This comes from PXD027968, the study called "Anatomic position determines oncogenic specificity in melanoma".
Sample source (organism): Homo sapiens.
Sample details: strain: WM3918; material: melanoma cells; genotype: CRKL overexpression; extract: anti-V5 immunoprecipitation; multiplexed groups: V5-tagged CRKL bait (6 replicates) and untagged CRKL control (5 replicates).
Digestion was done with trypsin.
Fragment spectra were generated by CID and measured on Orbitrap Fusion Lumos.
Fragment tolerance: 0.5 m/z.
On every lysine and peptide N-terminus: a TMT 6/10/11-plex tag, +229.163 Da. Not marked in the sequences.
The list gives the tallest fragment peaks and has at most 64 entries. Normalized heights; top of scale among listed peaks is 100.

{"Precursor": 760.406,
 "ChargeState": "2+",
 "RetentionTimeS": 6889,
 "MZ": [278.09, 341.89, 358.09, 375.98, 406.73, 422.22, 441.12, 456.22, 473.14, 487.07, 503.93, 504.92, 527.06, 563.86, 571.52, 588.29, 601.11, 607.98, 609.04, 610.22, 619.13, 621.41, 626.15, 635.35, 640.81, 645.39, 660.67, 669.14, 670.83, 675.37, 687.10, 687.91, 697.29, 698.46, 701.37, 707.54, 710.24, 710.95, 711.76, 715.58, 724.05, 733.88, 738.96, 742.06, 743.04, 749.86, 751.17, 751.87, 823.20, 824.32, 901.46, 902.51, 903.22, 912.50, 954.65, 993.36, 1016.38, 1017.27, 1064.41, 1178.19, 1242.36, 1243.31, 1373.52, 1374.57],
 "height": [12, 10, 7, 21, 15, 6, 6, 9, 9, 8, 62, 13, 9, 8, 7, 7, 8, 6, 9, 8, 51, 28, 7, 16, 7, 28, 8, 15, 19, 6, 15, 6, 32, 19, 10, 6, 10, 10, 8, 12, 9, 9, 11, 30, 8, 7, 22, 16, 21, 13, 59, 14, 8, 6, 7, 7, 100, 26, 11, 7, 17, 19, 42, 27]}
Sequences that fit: {"ILAGLGFDPEMQ": "confident"}
Theoretical neutral mass: 1518.7955 Da; Intensity explained: 57%; Cleavages seen: 8 of 11; Protein: ATP-binding cassette sub-family F member 1 (ABCF1, Q8NE71); Protein positions: 434-445; Measured neutral mass: 1518.797 Da
Interpreted peaks: y(2) +MQ 278.09, y(3) +E 406.73, y(4) +P 503.93, y(5) +D 619.13, y(7) +GF 823.20, y(9) +GL 993.36, y(10) +A 1064.41, b(2) +IL 456.22, b(3) +A 527.06, b(5) +GL 697.29, b(7) +GF 901.46, b(8) +D 1016.38, b(10) +PE 1242.36, b(11) +M 1373.52, y(4)-NH3 487.07, y(5)-H2O 601.11, precursor-H2O++ 751.17, y(4) 13C 504.92, b(5) 13C 698.46, y(7) 13C 824.32, b(7) 13C 902.51, b(8) 13C 1017.27, b(11) 13C 1374.57